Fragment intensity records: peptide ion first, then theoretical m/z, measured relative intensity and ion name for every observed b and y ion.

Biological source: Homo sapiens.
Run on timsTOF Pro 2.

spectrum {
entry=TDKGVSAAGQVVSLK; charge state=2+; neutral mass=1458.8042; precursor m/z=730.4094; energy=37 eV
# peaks
347.229 [0.63] = y(3);
402.198 [0.90] = b(4);
446.297 [0.79] = y(4);
501.267 [0.61] = b(5);
545.366 [0.52] = y(5);
588.299 [0.40] = b(6);
673.424 [0.45] = y(6);
730.373 [0.67] = b(8);
730.446 [0.37] = y(7);
787.394 [0.70] = b(9);
801.483 [0.30] = y(8);
872.520 [1.00] = y(9);
915.453 [0.30] = b(10);
959.552 [0.21] = y(10);
1058.620 [0.15] = y(11);
1113.590 [0.76] = b(12);
1115.642 [0.37] = y(12);
1200.622 [0.31] = b(13);
1243.737 [0.36] = y(13)
}

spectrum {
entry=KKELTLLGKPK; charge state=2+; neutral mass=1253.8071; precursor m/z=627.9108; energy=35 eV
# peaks
244.166 [1.00] = y(2);
257.197 [0.94] = b(2);
372.261 [0.51] = y(3);
386.240 [0.69] = b(3);
429.282 [0.99] = y(4);
499.324 [0.72] = b(4);
542.366 [0.15] = y(5);
600.372 [0.47] = b(5);
655.450 [0.39] = y(6);
713.456 [0.57] = b(6);
756.498 [0.14] = y(7);
826.540 [0.32] = b(7);
869.582 [0.14] = y(8);
883.561 [0.29] = b(8);
998.624 [0.88] = y(9);
1011.656 [0.31] = b(9);
1108.709 [0.76] = b(10);
1126.719 [0.31] = y(10)
}

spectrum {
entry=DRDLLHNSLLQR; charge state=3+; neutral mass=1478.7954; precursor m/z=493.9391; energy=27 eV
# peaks
365.714 [0.20] = y(6)++;
375.698 [0.29] = b(6)++;
387.162 [0.44] = b(3);
416.262 [0.25] = y(3);
432.720 [0.43] = b(7)++;
434.243 [0.27] = y(7)++;
476.236 [0.19] = b(8)++;
500.246 [0.62] = b(4);
529.346 [0.24] = y(4);
532.778 [0.13] = b(9)++;
613.330 [1.00] = b(5);
616.378 [0.22] = y(5);
730.421 [0.39] = y(6);
750.389 [0.10] = b(6);
1093.648 [0.05] = y(9)
}

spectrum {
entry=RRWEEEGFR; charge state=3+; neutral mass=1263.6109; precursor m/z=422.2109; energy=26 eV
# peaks
313.210 [0.36] = b(2);
322.187 [0.43] = y(2);
443.712 [0.29] = b(6)++;
472.223 [1.00] = b(7)++;
508.251 [0.76] = y(4);
554.762 [0.55] = y(8)++;
637.294 [0.60] = y(5);
943.438 [0.14] = b(7)
}

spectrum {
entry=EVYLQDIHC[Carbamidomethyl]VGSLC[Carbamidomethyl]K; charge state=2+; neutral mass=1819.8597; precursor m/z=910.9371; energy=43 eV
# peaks
229.118 [0.88] = b(2);
307.143 [0.40] = y(2);
392.182 [0.56] = b(3);
420.228 [0.52] = y(3);
505.266 [1.00] = b(4);
507.260 [0.64] = y(4);
564.281 [0.67] = y(5);
663.349 [0.41] = y(6);
748.351 [0.34] = b(6);
823.380 [0.55] = y(7);
861.435 [0.49] = b(7);
960.439 [0.81] = y(8);
998.494 [0.73] = b(8);
1073.523 [0.35] = y(9);
1158.525 [0.29] = b(9);
1188.550 [0.67] = y(10);
1257.593 [0.29] = b(10);
1316.609 [0.46] = y(11);
1429.693 [0.25] = y(12);
1674.761 [0.34] = b(14)
}